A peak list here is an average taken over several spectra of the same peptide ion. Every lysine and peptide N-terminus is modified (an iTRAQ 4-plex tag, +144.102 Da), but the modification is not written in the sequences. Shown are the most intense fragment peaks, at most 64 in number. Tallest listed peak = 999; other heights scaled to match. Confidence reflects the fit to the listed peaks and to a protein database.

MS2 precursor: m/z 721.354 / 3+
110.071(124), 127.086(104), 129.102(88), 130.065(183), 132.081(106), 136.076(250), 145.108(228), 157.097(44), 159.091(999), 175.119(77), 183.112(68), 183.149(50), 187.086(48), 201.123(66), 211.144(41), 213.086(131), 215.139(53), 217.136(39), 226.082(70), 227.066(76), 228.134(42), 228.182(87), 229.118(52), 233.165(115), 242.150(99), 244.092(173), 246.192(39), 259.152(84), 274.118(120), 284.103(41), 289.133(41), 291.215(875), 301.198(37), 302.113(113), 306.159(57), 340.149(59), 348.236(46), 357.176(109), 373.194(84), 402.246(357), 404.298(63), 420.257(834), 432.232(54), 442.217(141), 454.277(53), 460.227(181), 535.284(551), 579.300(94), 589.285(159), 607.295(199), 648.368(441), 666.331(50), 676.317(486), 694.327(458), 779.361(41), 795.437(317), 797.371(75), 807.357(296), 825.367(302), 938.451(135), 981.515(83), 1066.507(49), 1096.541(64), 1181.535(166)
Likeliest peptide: NNSFSMLQDWFIDEK
Probability correct: 0.99
Also possible: none close
Mods: only the fixed ones
Chemical formula: C92[13C]6H144N22[15N]2O29S
Theoretical neutral mass: 2161.0394 Da
Order not shown by the fragments: none
Ion assignments: [(159.091, "immonium W"), (291.215, "y1"), (420.257, "y2"), (535.284, "y3"), (676.317, "b5-H2O"), (694.327, "b5"), (648.368, "y4"), (402.246, "y2-H2O"), (795.437, "y5"), (825.367, "b6"), (807.357, "b6-H2O"), (145.108, "tag ion"), (607.295, "b4"), (460.227, "b3"), (244.092, "internal QD"), (1181.535, "b9"), (589.285, "b4-H2O"), (442.217, "b3-H2O"), (938.451, "b7"), (274.118, "internal DW-CO"), (302.113, "internal DW"), (357.176, "internal LQD"), (242.150, "internal LQ"), (579.300, "a4"), (259.152, "b1"), (373.194, "b2"), (981.515, "y6"), (797.371, "a6"), (201.123, "internal ID-CO"), (1096.541, "y7"), (432.232, "a3"), (229.118, "internal ID"), (666.331, "a5"), (1066.507, "b8")]

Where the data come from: The sample analysed here came from Plasmodium falciparum. Fragmentation mode: HCD.